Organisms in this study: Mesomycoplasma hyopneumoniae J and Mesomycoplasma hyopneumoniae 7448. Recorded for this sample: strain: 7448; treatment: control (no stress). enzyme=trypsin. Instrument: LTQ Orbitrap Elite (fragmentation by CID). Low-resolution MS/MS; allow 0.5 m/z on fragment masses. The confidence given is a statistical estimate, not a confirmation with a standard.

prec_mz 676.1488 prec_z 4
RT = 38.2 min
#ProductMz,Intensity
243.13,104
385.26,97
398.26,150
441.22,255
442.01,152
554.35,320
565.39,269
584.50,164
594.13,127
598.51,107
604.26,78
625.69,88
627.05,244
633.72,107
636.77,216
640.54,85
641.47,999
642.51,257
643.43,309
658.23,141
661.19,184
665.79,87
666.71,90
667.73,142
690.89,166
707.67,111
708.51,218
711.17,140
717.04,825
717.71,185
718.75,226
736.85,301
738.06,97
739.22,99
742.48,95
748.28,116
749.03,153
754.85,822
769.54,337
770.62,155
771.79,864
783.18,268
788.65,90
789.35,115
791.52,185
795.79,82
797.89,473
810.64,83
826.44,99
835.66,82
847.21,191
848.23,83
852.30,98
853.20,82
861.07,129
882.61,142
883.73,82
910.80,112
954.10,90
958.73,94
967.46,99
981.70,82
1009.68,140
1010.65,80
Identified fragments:
y4	398.26
y6	584.50
y7	641.47
y8	769.54
y8^2	385.26
y9	882.61
y10	981.70
y12^2	604.26
y14^2	718.75
y15^2	783.18
y16^2	847.21
y18^2	954.10
y20^3	717.04
y21^3	754.85
y22^3	797.89
b4	441.22
b5	554.35
b12^2	690.89
b15^2	861.07
b16^2	910.80
y7 M+1	642.51
y8 M+1	770.62
y9 M+1	883.73
Candidates, best first:
* [Gln->pyro-Glu]-QSLEIIKVDKENNLLVLKGSVPGPK - 0.99
Modified residues: cyclisation to pyroglutamate on the N-terminus | Formula: C122H209N31O37 | Theoretical neutral mass: 2700.5426 Da | Error: +8.7 ppm | Matched intensity: 51% | Bonds covered: 15 of 24 | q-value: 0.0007 | Protein: Large ribosomal subunit protein uL3 (rplC, Q4AAE0) | Residues: 173-197 | Neutral mass: 2700.566 Da | Residues whose order the peaks leave open: Q1-L3, I6-K7, V8-D9, S20-V21, P22-K25